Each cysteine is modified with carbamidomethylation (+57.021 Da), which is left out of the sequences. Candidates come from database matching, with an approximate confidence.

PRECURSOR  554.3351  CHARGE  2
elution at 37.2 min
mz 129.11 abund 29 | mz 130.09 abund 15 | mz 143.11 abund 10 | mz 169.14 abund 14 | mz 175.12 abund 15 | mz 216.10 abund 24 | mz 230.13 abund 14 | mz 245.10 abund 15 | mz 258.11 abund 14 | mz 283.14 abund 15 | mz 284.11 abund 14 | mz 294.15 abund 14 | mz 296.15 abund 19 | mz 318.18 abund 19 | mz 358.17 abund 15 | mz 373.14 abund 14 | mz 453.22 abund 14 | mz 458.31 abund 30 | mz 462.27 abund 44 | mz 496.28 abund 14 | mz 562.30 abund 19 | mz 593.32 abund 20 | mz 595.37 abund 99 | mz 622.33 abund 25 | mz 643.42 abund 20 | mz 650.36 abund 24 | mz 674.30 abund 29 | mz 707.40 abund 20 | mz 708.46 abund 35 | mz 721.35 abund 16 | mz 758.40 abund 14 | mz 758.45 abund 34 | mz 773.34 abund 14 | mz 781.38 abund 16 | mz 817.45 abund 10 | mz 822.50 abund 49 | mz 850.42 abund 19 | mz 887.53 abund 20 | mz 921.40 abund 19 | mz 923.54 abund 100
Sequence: ALTNLHGLLR
Chance of being right: 99%
Bonds covered: 7 of 9
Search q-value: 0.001
Observed mass: 1106.656 Da
Fragment assignments:
y1	175.12
internal TN	216.10
y4	458.31
y8^2+	462.27
b5-NH3	496.28
y5	595.37
b6	650.36
b7	707.40
y6	708.46
y7	822.50
y8	923.54

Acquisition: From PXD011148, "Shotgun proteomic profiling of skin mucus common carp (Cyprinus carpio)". The sample was obtained from Cyprinus carpio. The sample: material: skin mucus; treatment: Ichthyophthirius multifiliis exposure by cohabitation; time: 9 days post-exposure; group: exposed 9 days. Proteins were cut into peptides with trypsin. The instrument in this experiment was TripleTOF 5600.